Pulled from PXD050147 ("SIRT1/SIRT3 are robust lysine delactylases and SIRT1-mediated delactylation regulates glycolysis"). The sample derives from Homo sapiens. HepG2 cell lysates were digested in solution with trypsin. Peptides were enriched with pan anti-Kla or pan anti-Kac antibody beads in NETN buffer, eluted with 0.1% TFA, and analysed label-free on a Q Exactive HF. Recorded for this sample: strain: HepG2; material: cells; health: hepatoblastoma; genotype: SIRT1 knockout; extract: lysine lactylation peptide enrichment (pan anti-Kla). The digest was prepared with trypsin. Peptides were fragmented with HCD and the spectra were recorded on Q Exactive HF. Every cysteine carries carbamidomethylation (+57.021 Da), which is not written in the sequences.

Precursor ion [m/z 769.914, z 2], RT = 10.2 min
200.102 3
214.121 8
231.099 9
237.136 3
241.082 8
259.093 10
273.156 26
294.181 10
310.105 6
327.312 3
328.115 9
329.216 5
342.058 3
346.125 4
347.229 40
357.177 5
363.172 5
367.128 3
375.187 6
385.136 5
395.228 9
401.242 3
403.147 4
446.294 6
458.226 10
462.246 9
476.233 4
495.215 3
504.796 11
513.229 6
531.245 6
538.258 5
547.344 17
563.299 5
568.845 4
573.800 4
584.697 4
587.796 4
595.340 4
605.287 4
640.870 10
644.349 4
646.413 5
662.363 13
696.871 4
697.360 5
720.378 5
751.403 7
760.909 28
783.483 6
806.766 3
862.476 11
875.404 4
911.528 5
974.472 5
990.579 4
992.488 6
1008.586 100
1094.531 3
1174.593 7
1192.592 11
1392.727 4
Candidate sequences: {"EESGKPGAHVTVK(lac)K": 0.75}
Peaks accounted for: 231.099 -> a2+; 237.136 -> int(HV); 241.082 -> b2-H2O+; 259.093 -> b2+; 273.156 -> int(SGK); 328.115 -> b3-H2O+; 329.216 -> y2-H2O+; 346.125 -> b3+; 347.229 -> y2+; 385.136 -> b4-H2O+; 401.242 -> int(TVK(lac)); 403.147 -> b4+; 446.294 -> y3+; 462.246 -> int(PGAHV); 504.796 -> y9++; 513.229 -> b5-H2O+; 531.245 -> b5+; 538.258 -> b11-H2O++; 547.344 -> y4+; 563.299 -> int(PGAHVT); 568.845 -> y10++; 587.796 -> b12-H2O++; 640.870 -> y12++; 646.413 -> y5+; 696.871 -> b13++; 760.909 -> precursor-H2O++; 783.483 -> y6+; 875.404 -> b9-H2O+; 911.528 -> y8+; 974.472 -> b10-H2O+; 990.579 -> y9-H2O+; 992.488 -> b10+; 1008.586 -> y9+; 1174.593 -> b12-H2O+; 1192.592 -> b12+; 1392.727 -> b13+